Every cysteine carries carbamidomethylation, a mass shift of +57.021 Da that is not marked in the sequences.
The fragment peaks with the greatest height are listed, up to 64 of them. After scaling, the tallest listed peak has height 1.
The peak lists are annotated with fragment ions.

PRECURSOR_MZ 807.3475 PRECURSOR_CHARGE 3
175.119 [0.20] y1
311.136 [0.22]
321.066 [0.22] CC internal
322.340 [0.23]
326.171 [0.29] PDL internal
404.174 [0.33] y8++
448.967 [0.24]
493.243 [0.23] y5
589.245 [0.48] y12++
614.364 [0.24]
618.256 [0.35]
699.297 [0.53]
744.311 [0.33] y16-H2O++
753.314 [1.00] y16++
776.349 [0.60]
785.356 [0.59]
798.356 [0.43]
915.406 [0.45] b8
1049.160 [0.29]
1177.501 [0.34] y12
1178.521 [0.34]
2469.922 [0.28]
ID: GVCCPDLLPSSGPGTDPCGSSSGR
Match confidence: 0.60

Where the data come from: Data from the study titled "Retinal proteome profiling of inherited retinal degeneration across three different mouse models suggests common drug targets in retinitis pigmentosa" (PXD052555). The sample comes from Mus musculus. Digestion: trypsin. The mass spectrometer used was Q Exactive, with HCD as the fragmentation method.